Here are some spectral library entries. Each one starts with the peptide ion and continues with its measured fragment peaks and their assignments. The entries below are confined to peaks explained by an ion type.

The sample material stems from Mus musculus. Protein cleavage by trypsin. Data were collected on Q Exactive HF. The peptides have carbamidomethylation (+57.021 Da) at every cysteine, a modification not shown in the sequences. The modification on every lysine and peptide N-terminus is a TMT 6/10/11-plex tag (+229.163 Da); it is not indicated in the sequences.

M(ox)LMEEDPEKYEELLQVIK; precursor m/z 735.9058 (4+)
101.071 <0.09> [immonium Q]
102.055 <0.10> [immonium E]
136.076 <0.11> [immonium Y]
227.102 <0.08> [PE internal]
230.170 <0.53> [whole tag]
242.150 <0.06> [LQ internal]
376.276 <0.88> [y1]
377.206 <0.09> [b1]
489.360 <1.00> [y2]
490.289 <0.10> [b2]
557.332 <0.08> [b3-CH4SO]
584.360 <0.11> [PEK internal]
588.428 <0.44> [y3]
621.331 <0.15> [b3]
686.374 <0.08> [b4-CH4SO]
699.462 <0.14> [y4-NH3]
716.487 <0.21> [y4]
750.372 <0.10> [b4]
779.416 <0.08> [EKYE internal]
789.400 <0.09> [b9^2]
876.465 <0.09> [PEKYE internal]
930.444 <0.41> [b6-CH4SO]
935.453 <0.07> [b11^2]
994.444 <0.25> [b6]
999.977 <0.19> [b12^2]
1005.508 <0.19> [PEKYEE internal]
Confidence: secure

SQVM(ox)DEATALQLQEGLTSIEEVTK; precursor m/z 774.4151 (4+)
101.072 <0.11> [immonium Q]
102.056 <0.12> [immonium E]
173.129 <0.09> [SI-CO internal]
201.124 <0.08> [SI internal]
230.171 <0.29> [whole tag]
241.082 <0.09> [EE-H2O internal]
242.150 <0.19> [LQ internal]
245.077 <0.14> [DE internal]
258.109 <0.08> [QE internal]
259.093 <0.10> [EE internal]
263.070 <0.08> [M(ox)D internal]
315.130 <0.09> [QEG internal]
316.115 <0.08> [DEA internal]
376.276 <0.59> [y1]
445.262 <0.19> [b2]
477.324 <1.00> [y2]
516.336 <0.10> [a3]
544.331 <0.43> [b3]
576.393 <0.34> [y3]
691.366 <0.34> [b4]
705.436 <0.28> [y4]
742.395 <0.12> [b5-CH4SO]
806.393 <0.23> [b5]
834.479 <0.28> [y5]
871.437 <0.08> [b6-CH4SO]
935.436 <0.15> [b6]
1006.474 <0.13> [b7]
1034.596 <0.07> [y7]
1089.510 <0.06> [b8-H2O]
1178.558 <0.12> [b9]
1291.647 <0.07> [b10]
Confidence: secure

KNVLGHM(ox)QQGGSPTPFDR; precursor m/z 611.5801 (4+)
101.072 <0.13> [immonium Q]
110.072 <0.77> [immonium H]
171.113 <0.11> [LG internal]
175.119 <0.43> [y1]
230.170 <0.44> [whole tag]
351.240 <0.09> [b2^2]
360.156 <0.08> [PFD internal]
369.906 <0.16> [b6^3]
400.774 <0.21> [b3^2]
457.316 <0.23> [b4^2]
485.827 <1.00> [b5^2]
517.241 <0.17> [y4-NH3]
534.268 <0.37> [y4]
554.356 <0.48> [b6^2]
732.369 <0.29> [y6]
819.402 <0.06> [y7]
876.422 <0.09> [y8]
913.624 <0.07> [b4]
933.444 <0.30> [y9]
970.647 <0.15> [b5]
1044.475 <0.09> [y10-NH3]
1061.502 <0.08> [y10]
Confidence: secure

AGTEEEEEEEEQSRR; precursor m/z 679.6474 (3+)
102.056 <1.00> [immonium E]
112.087 <0.22> [immonium R-NH3]
175.119 <0.62> [y1]
213.088 <0.12> [TE-H2O internal]
230.170 <0.38> [whole tag]
231.098 <0.13> [TE internal]
241.082 <0.42> [EE-H2O internal]
259.093 <0.31> [EE internal]
273.213 <0.14> [a1]
273.659 <0.16> [y4^2]
301.207 <0.15> [b1]
338.181 <0.13> [y5^2]
358.229 <0.10> [b2]
401.226 <0.19> [y3-NH3]
402.702 <0.17> [y6^2]
441.265 <0.10> [b3-H2O]
459.277 <0.24> [b3]
467.224 <0.11> [y7^2]
529.285 <0.16> [y4-NH3]
531.746 <0.10> [y8^2]
560.326 <0.12> [a4]
588.320 <0.59> [b4]
658.328 <0.19> [y5-NH3]
660.789 <0.09> [y10^2]
689.367 <0.18> [a5]
717.363 <0.63> [b5]
787.371 <0.16> [y6-NH3]
818.410 <0.13> [a6]
846.406 <0.45> [b6]
868.869 <0.11> [y14^2]
916.415 <0.17> [y7-NH3]
947.456 <0.11> [a7]
975.449 <0.31> [b7]
1045.459 <0.09> [y8-NH3]
1104.488 <0.12> [b8]
Confidence: secure

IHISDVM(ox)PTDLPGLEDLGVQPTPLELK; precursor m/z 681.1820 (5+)
101.072 <0.22> [immonium Q]
155.082 <0.36> [PG internal]
171.113 <0.31> [GL internal]
181.097 <0.20> [PT-H2O internal]
183.149 <0.41> [LP-CO internal]
199.108 <0.17> [PT internal]
211.144 <0.24> [LP internal]
230.170 <0.26> [whole tag]
268.166 <0.21> [LPG internal]
286.140 <0.14> [DLG internal]
296.124 <0.29> [PTD-H2O internal]
314.134 <0.63> [PTD internal]
340.187 <0.22> [PLE internal]
343.254 <0.12> [b1]
376.276 <0.84> [y1]
397.209 <0.25> [PGLE internal]
398.232 <0.65> [b5^2]
414.773 <0.29> [y5^2]
447.766 <0.49> [b6^2]
480.314 <0.32> [b2]
489.360 <0.78> [y2]
512.236 <0.49> [PGLED internal]
521.284 <0.89> [b7^2]
593.398 <0.22> [b3]
618.403 <0.82> [y3]
677.848 <0.76> [b10^2]
731.488 <0.29> [y4]
734.391 <0.20> [b11^2]
795.457 <0.52> [b5]
828.540 <1.00> [y5]
894.525 <0.49> [b6]
977.567 <0.25> [b7-CH4SO]
1026.641 <0.33> [y7]
1041.561 <0.70> [b7]
Confidence: secure

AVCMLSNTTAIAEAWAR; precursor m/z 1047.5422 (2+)
112.088 <0.04> [immonium R-NH3]
158.093 <0.05> [y1-NH3]
159.092 <0.12> [immonium W]
175.119 <0.28> [y1]
229.130 <0.05> [y2-NH3]
230.171 <1.00> [whole tag]
258.124 <0.06> [AW internal]
273.213 <0.29> [a1]
301.208 <0.52> [b1]
372.281 <0.12> [a2]
400.277 <0.26> [b2]
415.209 <0.05> [y3-NH3]
503.273 <0.20> [y4]
532.313 <0.11> [a3]
560.308 <0.33> [b3]
663.353 <0.09> [a4]
691.349 <0.21> [b4]
703.355 <0.05> [y6]
804.433 <0.13> [b5]
891.466 <0.06> [b6]
988.522 <0.05> [y9]
1005.504 <0.05> [b7]
1290.645 <0.09> [y12]
1403.730 <0.05> [y13]
Confidence: secure